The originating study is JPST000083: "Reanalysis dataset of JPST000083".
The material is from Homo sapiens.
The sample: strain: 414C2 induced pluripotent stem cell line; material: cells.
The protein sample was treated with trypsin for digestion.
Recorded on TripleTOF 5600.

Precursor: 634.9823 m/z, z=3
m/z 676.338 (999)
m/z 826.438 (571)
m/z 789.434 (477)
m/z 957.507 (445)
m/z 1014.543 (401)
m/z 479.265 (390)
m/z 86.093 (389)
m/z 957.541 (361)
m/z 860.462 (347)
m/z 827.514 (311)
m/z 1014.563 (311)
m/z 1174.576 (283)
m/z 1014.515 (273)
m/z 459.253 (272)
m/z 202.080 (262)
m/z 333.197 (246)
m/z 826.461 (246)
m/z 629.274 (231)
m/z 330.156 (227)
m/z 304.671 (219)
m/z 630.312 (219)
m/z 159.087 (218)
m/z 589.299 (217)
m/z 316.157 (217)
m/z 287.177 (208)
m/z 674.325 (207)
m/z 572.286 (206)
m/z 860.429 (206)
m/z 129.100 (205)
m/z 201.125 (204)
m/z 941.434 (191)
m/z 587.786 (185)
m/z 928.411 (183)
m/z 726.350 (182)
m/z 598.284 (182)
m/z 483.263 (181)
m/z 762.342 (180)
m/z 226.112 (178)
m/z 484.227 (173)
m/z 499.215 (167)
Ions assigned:
333.197 y2
589.299 y4
676.338 y5
789.434 y6
860.462 y7
957.507 y8
479.265 y8++
1014.543 y9
1174.576 y10
587.786 y10++
202.080 b3
630.312 b7
572.286 y4-NH3
330.156 y5-NH3++
483.263 b6-H2O
928.411 b10-H2O
201.125 int(LS)
Hits:
#1 SGGLSVEVC[Carbamidomethyl]GPALSQQWK [0.99]
Calculated mass: 1901.9305 Da; Precursor mass error: -2.9 ppm; Cleavages seen: 10 of 17; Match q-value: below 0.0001; Taxon: Homo sapiens; Precursor neutral mass: 1901.925 Da; Order not shown by the fragments: S1-G3, L4-E7, W17-K18